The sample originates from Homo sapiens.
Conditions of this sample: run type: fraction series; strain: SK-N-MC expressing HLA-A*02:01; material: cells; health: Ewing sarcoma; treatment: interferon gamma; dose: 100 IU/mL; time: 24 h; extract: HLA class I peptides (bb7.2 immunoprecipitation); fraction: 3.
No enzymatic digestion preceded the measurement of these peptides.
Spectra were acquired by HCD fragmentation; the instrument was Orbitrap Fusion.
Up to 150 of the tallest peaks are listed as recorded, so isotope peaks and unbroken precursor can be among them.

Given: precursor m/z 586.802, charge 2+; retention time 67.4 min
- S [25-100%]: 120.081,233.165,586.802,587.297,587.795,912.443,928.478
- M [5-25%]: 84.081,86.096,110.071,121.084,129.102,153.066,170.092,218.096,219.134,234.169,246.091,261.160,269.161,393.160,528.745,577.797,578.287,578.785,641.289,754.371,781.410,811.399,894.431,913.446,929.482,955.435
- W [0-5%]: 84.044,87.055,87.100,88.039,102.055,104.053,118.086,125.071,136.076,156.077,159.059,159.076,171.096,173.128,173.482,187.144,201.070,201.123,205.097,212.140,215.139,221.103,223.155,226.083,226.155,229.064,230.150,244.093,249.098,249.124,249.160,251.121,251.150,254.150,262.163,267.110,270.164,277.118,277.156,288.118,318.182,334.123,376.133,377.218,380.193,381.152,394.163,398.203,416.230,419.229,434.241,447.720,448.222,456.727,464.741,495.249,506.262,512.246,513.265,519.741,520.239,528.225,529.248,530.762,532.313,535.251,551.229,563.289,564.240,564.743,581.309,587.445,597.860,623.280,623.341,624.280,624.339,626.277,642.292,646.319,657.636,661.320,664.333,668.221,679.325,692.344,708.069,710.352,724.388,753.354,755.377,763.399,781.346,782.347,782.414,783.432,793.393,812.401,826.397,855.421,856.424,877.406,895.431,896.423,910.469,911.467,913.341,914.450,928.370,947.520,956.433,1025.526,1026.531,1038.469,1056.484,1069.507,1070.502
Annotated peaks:
m/z 269.161: y2
m/z 398.203: y3
m/z 512.246: y4
m/z 641.289: y5
m/z 754.371: y6
m/z 855.421: y7
m/z 912.443: y8
m/z 456.727: y8^2
m/z 1025.526: y9
m/z 513.265: y9^2
m/z 261.160: b2
m/z 318.182: b3
m/z 419.229: b4
m/z 532.313: b5
m/z 251.150: y2-H2O
m/z 380.193: y3-H2O
m/z 623.280: y5-H2O
m/z 894.431: y8-H2O
m/z 447.720: y8-H2O^2
m/z 233.165: a2
m/z 577.797: precursor-H2O^2
m/z 578.287: precursor-NH3^2
m/z 586.802: precursor^2
m/z 159.076: int GT
m/z 187.144: int TL-CO
m/z 215.139: int TL
m/z 226.083: int EN-H2O
m/z 244.093: int EN
m/z 249.098: int EH-H2O
m/z 267.110: int EH
m/z 381.152: int NEH
m/z 84.044: imm(E-H2O)
m/z 86.096: imm(L/I)
m/z 87.055: imm(N)
m/z 102.055: imm(E)
m/z 110.071: imm(H)
m/z 120.081: imm(F)
m/z 87.100: imm(L/I) isotope
m/z 121.084: imm(F) isotope
m/z 234.169: a2 isotope
m/z 262.163: b2 isotope
m/z 270.164: y2 isotope
m/z 448.222: y8-H2O^2 isotope
m/z 578.785: precursor-NH3^2 isotope
m/z 624.280: y5-H2O isotope
m/z 642.292: y5 isotope
m/z 755.377: y6 isotope
m/z 856.424: y7 isotope
m/z 895.431: y8-H2O isotope
m/z 913.446: y8 isotope
m/z 914.450: y8 2nd isotope
m/z 1026.531: y9 isotope
Possible identities: {"FLGTLENEHL": "very strong, 99%"}
Monoisotopic mass: 1171.5873 Da
From protein: Protein FAM193A (FAM193A, P78312)
Location: 51-60
Organism: Homo sapiens
Precursor neutral mass: 1171.589 Da
Apparently also in the isolation window: NMFGTKFETV (2+), giving y1 118.086, y2 219.134, b2 246.091, b3 393.160, y4 495.249, b5 551.229, y5 623.341, b6 679.325, y6 724.388, y7 781.410, b7 826.397, y8 928.478, b8 955.435, b9 1056.484